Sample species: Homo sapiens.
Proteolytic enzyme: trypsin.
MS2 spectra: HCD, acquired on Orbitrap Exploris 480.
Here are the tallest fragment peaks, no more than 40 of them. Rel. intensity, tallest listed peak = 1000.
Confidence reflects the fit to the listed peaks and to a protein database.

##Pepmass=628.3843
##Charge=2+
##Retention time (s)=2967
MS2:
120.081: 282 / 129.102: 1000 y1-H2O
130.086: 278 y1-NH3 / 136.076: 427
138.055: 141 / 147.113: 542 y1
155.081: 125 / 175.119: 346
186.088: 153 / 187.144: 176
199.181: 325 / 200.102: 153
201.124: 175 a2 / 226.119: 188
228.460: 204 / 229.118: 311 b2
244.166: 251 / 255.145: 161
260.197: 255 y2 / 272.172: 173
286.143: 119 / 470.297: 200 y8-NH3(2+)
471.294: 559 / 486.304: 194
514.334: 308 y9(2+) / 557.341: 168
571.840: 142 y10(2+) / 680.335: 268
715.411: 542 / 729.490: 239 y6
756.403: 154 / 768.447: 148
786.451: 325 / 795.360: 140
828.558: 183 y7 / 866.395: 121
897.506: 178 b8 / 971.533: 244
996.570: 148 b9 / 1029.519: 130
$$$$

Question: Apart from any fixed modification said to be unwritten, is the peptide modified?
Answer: The answer is no.

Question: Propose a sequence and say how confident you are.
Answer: LDAQVKELVLK, high, 99%
Another precursor seems to contribute: NGNGGPGPYVGQAGTATLPR (3+), giving 175.12 y1, 272.17 y2, 486.30 y4, 557.34 y5, 715.41 y7, 786.45 y8, 971.53 y10